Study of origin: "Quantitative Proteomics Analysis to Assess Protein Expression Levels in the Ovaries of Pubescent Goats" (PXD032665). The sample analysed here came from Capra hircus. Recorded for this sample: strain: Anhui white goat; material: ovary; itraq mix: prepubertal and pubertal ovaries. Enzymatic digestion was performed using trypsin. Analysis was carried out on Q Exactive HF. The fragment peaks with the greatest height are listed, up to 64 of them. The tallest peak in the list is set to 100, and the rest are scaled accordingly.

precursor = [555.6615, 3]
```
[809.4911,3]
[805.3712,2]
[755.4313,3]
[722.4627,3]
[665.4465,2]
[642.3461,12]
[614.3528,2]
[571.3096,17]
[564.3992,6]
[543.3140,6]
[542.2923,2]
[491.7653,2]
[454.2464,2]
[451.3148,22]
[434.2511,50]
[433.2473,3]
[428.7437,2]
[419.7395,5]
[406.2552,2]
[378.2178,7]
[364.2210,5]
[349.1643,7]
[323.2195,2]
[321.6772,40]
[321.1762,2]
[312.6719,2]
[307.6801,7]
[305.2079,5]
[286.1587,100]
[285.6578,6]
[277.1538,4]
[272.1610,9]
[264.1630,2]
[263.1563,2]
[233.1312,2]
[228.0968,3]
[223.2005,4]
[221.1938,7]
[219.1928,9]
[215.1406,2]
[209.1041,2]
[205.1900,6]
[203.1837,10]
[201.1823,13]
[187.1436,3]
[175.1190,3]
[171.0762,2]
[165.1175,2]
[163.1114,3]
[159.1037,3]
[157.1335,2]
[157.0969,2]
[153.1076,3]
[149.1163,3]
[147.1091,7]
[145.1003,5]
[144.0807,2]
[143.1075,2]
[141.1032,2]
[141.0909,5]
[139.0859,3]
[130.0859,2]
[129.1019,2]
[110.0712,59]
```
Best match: (+304.21)-EHALTSGTIK(+304.21) 99%
Formula: C59[13C]14H125N19[15N]2O22
Error: -5.5 ppm
Share of listed intensity explained: 71%
Bonds covered: 9 of 9
Neutral mass: 1663.963 Da
Interpreted peaks:
ion	m/z
imm(H)	110.07
int GTI	272.16
b2-H2O++	277.15
b2++	286.16
intact tag	305.21
b3-H2O++	312.67
b3++	321.68
b4++	378.22
a1+	406.26
b5-H2O++	419.74
b5++	428.74
b1+	434.25
y1+	451.31
b7-H2O++	491.77
b8-H2O++	542.29
a2+	543.31
y2+	564.40
b2+	571.31
a3+	614.35
b3+	642.35
y3+	665.45
y4+	722.46
b4+	755.43
y5+	809.49